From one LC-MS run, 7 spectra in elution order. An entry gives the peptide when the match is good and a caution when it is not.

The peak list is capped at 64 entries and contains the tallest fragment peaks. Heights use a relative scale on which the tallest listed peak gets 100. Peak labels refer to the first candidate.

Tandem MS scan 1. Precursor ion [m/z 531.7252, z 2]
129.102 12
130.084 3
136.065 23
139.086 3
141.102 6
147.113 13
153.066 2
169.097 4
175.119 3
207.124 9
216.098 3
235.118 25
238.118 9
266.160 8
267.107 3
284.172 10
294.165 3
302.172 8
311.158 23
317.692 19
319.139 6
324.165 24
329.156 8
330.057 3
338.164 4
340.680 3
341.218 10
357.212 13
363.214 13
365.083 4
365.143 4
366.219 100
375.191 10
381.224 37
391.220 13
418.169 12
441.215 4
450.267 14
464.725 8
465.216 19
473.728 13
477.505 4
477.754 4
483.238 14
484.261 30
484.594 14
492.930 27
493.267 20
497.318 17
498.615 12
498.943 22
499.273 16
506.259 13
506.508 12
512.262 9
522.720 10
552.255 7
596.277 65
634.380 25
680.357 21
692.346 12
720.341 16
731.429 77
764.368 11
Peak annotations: y1-18 at 129.10 | y1-17 at 130.08 | y1 at 147.11 | b2 at 216.10 | y2-18 at 266.16 | y2 at 284.17 | y6^2 at 340.68 | y3-18 at 363.21 | b3-18 at 365.08 | y7-98^2 at 375.19 | y3 at 381.22 | y4 at 512.26 | p-18^2 at 522.72 | y6 at 680.36
Hits: {"QSS[Phospho]PAMPHK": 0.90}
Precursor mass error: -0.6 ppm
Explained intensity: 16%
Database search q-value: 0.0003
Species: Homo sapiens

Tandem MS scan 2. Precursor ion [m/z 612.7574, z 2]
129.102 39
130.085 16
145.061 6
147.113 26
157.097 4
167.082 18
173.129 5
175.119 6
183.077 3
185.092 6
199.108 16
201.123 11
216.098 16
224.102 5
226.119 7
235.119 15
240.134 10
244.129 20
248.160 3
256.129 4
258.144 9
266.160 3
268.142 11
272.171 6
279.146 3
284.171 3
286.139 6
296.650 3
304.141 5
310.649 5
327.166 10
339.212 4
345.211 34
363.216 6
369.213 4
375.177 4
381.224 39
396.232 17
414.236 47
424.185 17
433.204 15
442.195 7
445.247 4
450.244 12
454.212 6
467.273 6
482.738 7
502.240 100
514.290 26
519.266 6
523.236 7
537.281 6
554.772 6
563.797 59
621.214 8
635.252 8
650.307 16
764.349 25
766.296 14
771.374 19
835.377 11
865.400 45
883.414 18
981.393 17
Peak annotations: y1-18 at 129.10 | y1-17 at 130.09 | b2 at 145.06 | y1 at 147.11 | b3-18 at 226.12 | internal GVT-18 at 240.13 | b3 at 244.13 | internal GVT at 258.14 | y2-18 at 266.16 | y2 at 284.17 | b4-18 at 327.17 | y3-18 at 363.22 | y3 at 381.22 | b5-17 at 442.20 | y4-98 at 450.24 | y5-98 at 537.28 | y5 at 635.25 | y6 at 766.30 | y8-98 at 883.41 | y8 at 981.39
Hits: {"SGVTNMSS[Phospho]PHK": 0.98}
Precursor mass error: -0.3 ppm
Explained intensity: 30%
Species: Homo sapiens

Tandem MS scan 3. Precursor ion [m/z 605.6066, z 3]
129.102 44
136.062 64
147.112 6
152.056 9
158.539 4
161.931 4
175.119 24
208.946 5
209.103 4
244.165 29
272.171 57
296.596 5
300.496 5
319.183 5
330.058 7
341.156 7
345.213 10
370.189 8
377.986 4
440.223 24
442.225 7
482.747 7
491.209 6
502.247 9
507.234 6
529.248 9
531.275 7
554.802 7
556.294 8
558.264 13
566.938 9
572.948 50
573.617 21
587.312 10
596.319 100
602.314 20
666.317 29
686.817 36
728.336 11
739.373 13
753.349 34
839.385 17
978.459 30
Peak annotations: y1-18 at 129.10 | y1 at 147.11 | internal HA at 209.10 | y2 at 244.17 | b3-98 at 341.16 | y3 at 345.21 | y7^2 at 370.19 | b4-98 at 440.22 | y4-18 at 442.23 | y9^2 at 482.75 | y5 at 531.28 | b10-98^2 at 558.26 | p-98^3 at 572.95 | y6 at 602.31 | b6-98 at 666.32 | b13-98^2 at 686.82 | y7 at 739.37 | b7-98 at 753.35 | b9-98 at 978.46
Hits: {"S[Phospho]RDVPESPQHAADTPK": 0.98}
Precursor mass error: -0.9 ppm
Explained intensity: 48%
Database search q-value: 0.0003
Species: Homo sapiens

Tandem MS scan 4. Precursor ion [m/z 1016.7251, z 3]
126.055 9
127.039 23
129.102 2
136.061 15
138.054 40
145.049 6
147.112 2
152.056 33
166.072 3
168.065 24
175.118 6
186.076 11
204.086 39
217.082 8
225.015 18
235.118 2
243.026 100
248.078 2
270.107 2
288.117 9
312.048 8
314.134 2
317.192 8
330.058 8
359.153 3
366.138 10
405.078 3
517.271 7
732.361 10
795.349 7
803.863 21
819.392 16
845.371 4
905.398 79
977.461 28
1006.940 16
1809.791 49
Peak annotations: y1 at 175.12 | b2 at 217.08 | b3-18 at 270.11 | b3 at 288.12 | y3 at 317.19 | b4 at 359.15 | y5 at 517.27 | y7 at 732.36 | y8 at 819.39 | y10 at 977.46
Hits: {"SEAAAPHT[Phospho]DAGGGLSS[Phospho]DEEEGTSSQAEAAR": 0.30, "SEAAAPHT[Phospho]DAGGGLS[Phospho]SDEEEGTSSQAEAAR": 0.30, "SEAAAPHTDAGGGLS[Phospho]S[Phospho]DEEEGTSSQAEAAR": 0.30}
The fragments leave the site open.
Species: Homo sapiens

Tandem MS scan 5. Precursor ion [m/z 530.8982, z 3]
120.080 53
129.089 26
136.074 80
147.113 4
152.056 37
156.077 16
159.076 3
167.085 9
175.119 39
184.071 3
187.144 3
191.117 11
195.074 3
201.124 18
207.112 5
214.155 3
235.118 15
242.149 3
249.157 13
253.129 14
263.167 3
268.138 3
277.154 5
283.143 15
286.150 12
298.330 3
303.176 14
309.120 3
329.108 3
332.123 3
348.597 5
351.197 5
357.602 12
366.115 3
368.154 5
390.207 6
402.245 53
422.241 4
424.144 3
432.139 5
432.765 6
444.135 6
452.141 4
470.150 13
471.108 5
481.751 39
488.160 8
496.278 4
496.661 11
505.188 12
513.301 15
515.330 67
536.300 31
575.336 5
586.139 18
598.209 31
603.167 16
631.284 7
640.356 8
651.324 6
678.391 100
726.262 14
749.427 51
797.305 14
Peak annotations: imm(Y) at 136.07 | y1 at 175.12 | internal YL-28 at 249.16 | internal YL at 277.15 | y2-17 at 286.15 | y2 at 303.18 | y3 at 402.25 | b4 at 471.11 | b5-98 at 488.16 | y4 at 515.33 | b5 at 586.14 | y5 at 678.39 | y6 at 749.43
Hits: {"TS[Phospho]DSDQQAYLVQR": 0.35, "T[Phospho]SDSDQQAYLVQR": 0.35, "TSDS[Phospho]DQQAYLVQR": 0.25}
The fragments leave the site open.
Species: Homo sapiens

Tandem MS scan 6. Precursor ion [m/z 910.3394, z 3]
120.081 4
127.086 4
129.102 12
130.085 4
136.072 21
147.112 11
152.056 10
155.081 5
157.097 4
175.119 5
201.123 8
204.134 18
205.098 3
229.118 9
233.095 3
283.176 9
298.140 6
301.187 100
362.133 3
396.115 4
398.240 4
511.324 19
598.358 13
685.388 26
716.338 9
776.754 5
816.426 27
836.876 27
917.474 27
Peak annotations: internal PG-28 at 127.09 | y1-18 at 129.10 | y1-17 at 130.09 | y1 at 147.11 | internal PG at 155.08 | a2 at 201.12 | y2 at 204.13 | internal TM-28 at 205.10 | b2 at 229.12 | internal TM at 233.10 | y3-18 at 283.18 | b3-98 at 298.14 | y3 at 301.19 | b3 at 396.12 | y5 at 511.32 | y6 at 598.36 | y7 at 685.39 | y8 at 816.43 | y9 at 917.47
Hits: {"LDS[Phospho]SEMDHS[Phospho]ENEDYTMSSPLPGK": 0.40, "LDS[Phospho]S[Phospho]EMDHSENEDYTMSSPLPGK": 0.35, "LDS[Phospho]SEMDHSENEDY[Phospho]TMSSPLPGK": 0.10, "none of these": 0.15}
The fragments leave the site open.
Species: Homo sapiens

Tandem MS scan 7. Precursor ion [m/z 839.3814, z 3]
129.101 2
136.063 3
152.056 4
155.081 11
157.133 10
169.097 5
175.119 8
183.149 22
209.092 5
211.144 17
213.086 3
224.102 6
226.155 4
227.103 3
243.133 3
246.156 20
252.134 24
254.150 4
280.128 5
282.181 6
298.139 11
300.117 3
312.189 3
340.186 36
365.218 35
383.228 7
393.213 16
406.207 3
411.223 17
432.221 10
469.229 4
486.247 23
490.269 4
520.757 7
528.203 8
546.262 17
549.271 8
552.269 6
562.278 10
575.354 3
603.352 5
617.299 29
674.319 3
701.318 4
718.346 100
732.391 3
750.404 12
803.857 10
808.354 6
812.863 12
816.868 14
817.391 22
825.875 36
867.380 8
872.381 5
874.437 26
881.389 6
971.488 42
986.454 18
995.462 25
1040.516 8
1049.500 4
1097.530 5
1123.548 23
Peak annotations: internal PG at 155.08 | internal PA at 169.10 | y1 at 175.12 | internal LP-28 at 183.15 | b2-18 at 209.09 | internal LP at 211.14 | internal PD at 213.09 | b2 at 227.10 | internal LE at 243.13 | y2 at 246.16 | internal PGV at 254.15 | b3-18 at 280.13 | internal PAL at 282.18 | b3 at 298.14 | internal PDS at 300.12 | internal PLE at 340.19 | a4 at 383.23 | b4-18 at 393.21 | b4 at 411.22 | y4 at 432.22 | y10^2 at 486.25 | b5-18 at 490.27 | y11-98^2 at 520.76 | internal PDSGGN at 528.20 | y5 at 546.26 | internal PLEPD at 552.27 | b6-18 at 603.35 | y6 at 617.30 | y7-17 at 701.32 | y7 at 718.35 | b7-18 at 732.39 | b7 at 750.40 | y9 at 874.44 | y10 at 971.49 | y11-98 at 1040.52
Hits: {"EPALPLEPDSGGNTS[Phospho]PGVTANGEAR": 0.98}
Precursor mass error: -0.2 ppm
Explained intensity: 62%
Species: Homo sapiens

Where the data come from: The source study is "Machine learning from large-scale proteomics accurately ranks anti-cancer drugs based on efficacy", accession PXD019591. The material is from Homo sapiens. Conditions of this sample: material: cancer cell line. Digestion was done with trypsin. Which instrument? Q Exactive Plus.